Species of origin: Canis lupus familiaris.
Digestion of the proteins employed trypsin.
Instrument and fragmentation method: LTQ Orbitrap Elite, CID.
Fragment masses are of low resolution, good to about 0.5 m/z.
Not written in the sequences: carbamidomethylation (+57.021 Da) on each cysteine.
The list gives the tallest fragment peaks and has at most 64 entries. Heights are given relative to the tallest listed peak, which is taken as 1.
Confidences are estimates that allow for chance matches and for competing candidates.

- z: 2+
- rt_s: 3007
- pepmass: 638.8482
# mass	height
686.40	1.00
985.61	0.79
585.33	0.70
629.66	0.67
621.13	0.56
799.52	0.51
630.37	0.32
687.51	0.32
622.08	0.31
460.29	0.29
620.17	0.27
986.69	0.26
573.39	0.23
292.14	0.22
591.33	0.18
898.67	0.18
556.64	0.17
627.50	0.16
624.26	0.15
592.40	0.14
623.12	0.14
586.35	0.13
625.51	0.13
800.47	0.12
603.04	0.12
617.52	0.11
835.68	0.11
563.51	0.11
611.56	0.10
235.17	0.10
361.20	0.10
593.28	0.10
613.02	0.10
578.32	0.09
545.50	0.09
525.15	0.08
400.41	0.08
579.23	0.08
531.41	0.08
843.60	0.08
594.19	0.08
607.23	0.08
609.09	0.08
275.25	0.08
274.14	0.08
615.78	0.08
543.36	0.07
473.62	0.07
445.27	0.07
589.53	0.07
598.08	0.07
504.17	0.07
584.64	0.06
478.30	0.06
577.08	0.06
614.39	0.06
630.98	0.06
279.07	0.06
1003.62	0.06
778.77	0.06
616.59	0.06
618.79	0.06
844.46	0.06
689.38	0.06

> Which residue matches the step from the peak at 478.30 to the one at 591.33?
The difference is 113.03, which corresponds to leucine or isoleucine (L/I), residue mass 113.08.

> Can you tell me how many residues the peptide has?
11 residues long.

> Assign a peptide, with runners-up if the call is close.
YQSVLPSLDVR
Match confidence: almost certain, 99%

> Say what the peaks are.
275.25 = b2-NH3; 292.14 = b2; 361.20 = b3-H2O; 400.41 = y7(2+); 460.29 = b4-H2O; 478.30 = b4; 573.39 = b5-H2O; 591.33 = b5; 629.66 = prec-H2O(2+); 686.40 = y6; 687.51 = y6 isotope; 799.52 = y7; 800.47 = y7 isotope; 898.67 = y8; 985.61 = y9; 986.69 = y9 isotope; 1003.62 = b9